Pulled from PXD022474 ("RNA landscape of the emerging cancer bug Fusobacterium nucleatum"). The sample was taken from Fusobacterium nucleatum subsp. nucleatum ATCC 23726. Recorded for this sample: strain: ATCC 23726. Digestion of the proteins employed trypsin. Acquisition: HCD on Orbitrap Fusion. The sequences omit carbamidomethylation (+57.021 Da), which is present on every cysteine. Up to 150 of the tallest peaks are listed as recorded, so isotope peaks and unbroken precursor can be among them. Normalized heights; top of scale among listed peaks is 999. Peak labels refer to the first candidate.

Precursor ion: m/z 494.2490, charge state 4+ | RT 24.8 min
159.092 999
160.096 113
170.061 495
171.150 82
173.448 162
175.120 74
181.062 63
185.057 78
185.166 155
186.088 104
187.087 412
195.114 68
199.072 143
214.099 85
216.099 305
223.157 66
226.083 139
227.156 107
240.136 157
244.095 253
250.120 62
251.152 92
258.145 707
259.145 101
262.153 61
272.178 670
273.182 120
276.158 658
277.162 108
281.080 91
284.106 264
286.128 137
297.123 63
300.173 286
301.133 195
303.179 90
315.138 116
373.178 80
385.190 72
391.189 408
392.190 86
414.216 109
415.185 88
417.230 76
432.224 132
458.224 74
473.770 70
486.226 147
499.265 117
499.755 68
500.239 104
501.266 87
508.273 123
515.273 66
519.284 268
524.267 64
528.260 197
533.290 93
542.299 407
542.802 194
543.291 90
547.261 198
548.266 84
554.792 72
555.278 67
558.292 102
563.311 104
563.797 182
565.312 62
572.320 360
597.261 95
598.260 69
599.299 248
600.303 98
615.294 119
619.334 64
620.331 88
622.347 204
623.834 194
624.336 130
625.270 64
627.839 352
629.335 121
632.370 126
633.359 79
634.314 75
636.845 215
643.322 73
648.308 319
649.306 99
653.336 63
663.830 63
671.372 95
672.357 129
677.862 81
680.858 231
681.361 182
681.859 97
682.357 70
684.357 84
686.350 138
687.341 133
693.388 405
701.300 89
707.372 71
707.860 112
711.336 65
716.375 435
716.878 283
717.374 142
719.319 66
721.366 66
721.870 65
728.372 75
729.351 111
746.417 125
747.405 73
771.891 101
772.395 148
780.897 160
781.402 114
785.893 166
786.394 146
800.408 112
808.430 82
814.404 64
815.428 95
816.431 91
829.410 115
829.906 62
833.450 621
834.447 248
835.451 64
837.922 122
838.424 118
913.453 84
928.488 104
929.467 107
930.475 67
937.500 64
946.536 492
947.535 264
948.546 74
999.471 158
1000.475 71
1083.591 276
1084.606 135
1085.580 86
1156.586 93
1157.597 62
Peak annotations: 276.158 y2+ +EK, 391.189 y3+ +D, 519.284 y4+ +K, 632.370 y5+ +L, 746.417 y6+ +N, 833.450 y7+ +S, 417.230 y7++, 946.536 y8+ +L, 473.770 y8++, 1083.591 y9+ +H, 542.299 y9++, 623.834 y10++ +Y, 680.858 y11++ +N, 716.375 y12++ +A, 780.897 y13++ +E, 837.922 y14++ +N, 300.173 b2+ +LW, 414.216 b3+ +N, 728.372 b12++, 258.145 y2-H2O+, 373.178 y3-H2O+, 187.087 y3-H2O++, 501.266 y4-H2O+, 815.428 y7-H2O+, 533.290 y9-H2O++, 707.372 y12-H2O++, 707.860 y12-NH3++, 771.891 y13-H2O++, 772.395 y13-NH3++, 829.410 y14-NH3++, 272.178 a2+, 186.088 int. AN, 216.099 int. NE-CO, 223.157 int. HL-CO, 226.083 int. NE-H2O, 244.095 int. NE, 251.152 int. HL, 301.133 int. WN, 528.260 int. NYHL, 159.092 W immonium, 160.096 W immonium isotope, 259.145 y2-H2O+ isotope, 273.182 a2+ isotope, 277.162 y2+ isotope, 392.190 y3+ isotope, 542.802 y9++ isotope, 624.336 y10++ isotope, 681.361 y11++ isotope, 681.859 y11++ 2nd isotope, 682.357 y11++ 3rd isotope, 716.878 y12++ isotope, 717.374 y12++ 2nd isotope, 781.402 y13++ isotope, 816.431 y7-H2O+ isotope, 829.906 y14-NH3++ isotope, 834.447 y7+ isotope, 835.451 y7+ 2nd isotope, 838.424 y14++ isotope, 947.535 y8+ isotope, 948.546 y8+ 2nd isotope
Matches:
  LWNEANYHLSNLKDEK [99%]
PTMs: none; Chemical formula: C88H132N24O28; Monoisotopic mass: 1972.9643 Da; Precursor error: +1.3 ppm; Intensity explained: 55%; From protein: Cyclically-permuted mutarotase family protein (HMPREF0397_0509, D5RBC4); Location: 288-303; Residues the ladder does not order: L1-W2, E15-K16